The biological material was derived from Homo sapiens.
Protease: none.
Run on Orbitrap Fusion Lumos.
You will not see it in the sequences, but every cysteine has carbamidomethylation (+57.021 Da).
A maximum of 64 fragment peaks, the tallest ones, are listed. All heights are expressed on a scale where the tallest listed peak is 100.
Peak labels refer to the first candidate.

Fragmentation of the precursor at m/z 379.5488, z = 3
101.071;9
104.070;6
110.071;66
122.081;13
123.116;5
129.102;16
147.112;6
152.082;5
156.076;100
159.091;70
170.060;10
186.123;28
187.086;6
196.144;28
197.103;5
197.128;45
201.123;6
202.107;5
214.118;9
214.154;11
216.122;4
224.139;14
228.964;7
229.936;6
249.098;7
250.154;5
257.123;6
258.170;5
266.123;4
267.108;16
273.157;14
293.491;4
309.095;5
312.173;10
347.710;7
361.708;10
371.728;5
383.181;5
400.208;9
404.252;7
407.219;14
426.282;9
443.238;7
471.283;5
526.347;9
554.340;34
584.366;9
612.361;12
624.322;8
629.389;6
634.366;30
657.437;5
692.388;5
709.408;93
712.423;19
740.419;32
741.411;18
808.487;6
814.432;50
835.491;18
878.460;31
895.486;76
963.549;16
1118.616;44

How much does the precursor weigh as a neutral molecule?
The expression (m/z − 1.00728) × 3 evaluates to 1135.625 Da.

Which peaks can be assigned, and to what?
m/z 156.08: y1
m/z 709.41: y6
m/z 895.49: y7
m/z 740.42: b6
m/z 266.12: y2-H2O
m/z 267.11: y2-NH3
m/z 692.39: y6-NH3
m/z 878.46: y7-NH3
m/z 224.14: b2-H2O
m/z 624.32: b5-NH3
m/z 312.17: b5-H2O^2
m/z 361.71: b6-H2O^2
m/z 835.49: b7-H2O
m/z 963.55: b8-H2O
m/z 101.07: a1
m/z 214.15: a2
m/z 712.42: a6
m/z 400.21: internal-WGR
m/z 426.28: internal-GRVI
m/z 110.07: imm(H)
m/z 159.09: imm(W)

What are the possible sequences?
QLWGRVIQH (prob. 99%)

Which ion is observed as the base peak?
The annotation at m/z 156.076 is y1, which stands for the last residue (H), charge 1+.

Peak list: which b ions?
b6.